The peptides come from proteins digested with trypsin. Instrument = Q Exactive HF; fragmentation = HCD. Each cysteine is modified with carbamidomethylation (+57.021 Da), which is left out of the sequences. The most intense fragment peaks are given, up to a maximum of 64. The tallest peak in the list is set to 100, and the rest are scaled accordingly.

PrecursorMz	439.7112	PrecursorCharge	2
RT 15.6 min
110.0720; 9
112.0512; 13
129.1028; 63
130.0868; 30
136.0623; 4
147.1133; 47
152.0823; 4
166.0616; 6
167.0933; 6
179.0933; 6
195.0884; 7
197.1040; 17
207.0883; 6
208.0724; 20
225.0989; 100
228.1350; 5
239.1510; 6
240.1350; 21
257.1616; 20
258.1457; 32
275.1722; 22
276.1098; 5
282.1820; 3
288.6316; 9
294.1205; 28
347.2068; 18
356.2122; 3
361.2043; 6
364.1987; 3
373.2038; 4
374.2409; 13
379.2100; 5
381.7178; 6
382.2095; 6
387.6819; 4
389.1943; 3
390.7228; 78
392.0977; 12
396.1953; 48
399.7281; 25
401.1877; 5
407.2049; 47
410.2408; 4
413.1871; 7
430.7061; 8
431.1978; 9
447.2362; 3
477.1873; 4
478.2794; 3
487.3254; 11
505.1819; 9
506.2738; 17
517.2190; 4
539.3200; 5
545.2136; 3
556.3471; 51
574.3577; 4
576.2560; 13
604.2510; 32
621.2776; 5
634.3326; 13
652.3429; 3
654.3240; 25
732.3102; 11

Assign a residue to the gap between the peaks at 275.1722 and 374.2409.
A gap of 99.0687 fits valine (V), residue mass 99.0684.

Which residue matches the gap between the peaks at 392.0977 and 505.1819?
The gap amounts to 113.0842; the matching residue is leucine or isoleucine (L/I) at residue mass 113.0841.

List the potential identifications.
1) SHS[+79.9663]IVQK (prob. 99%)

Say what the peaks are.
147.1133 is y1 +K, 275.1722 is y2 +Q, 374.2409 is y3 +V, 487.3254 is y4 +I, 654.3240 is y5 +S[+79.9663], 396.1953 is y6(2+) +H, 225.0989 is b2 +SH, 392.0977 is b3 +S[+79.9663], 505.1819 is b4 +I, 604.2510 is b5 +V, 732.3102 is b6 +Q, 129.1028 is y1-H2O, 130.0868 is y1-NH3, 257.1616 is y2-H2O, 258.1457 is y2-NH3, 556.3471 is y5-H3PO4, 347.2068 is y6-H3PO4(2+), 387.6819 is y6-NH3(2+), 207.0883 is b2-H2O, 294.1205 is b3-H3PO4, 407.2049 is b4-H3PO4, 506.2738 is b5-H3PO4, 634.3326 is b6-H3PO4, 197.1040 is a2, 477.1873 is a4, 576.2560 is a5, 390.7228 is prec-H3PO4(2+), 430.7061 is prec-H2O(2+), 431.1978 is prec-NH3(2+), 228.1350 is VQ internal, 517.2190 is HS[+79.9663]IV internal, 110.0720 is immonium H

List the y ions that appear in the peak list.
y1, y2, y3, y4, y5 and y6.

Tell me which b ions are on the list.
b2, b3, b4, b5 and b6.

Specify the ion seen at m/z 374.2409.
What appears at m/z 374.2409 is y3, namely the last 3 residues (VQK), charge 1+.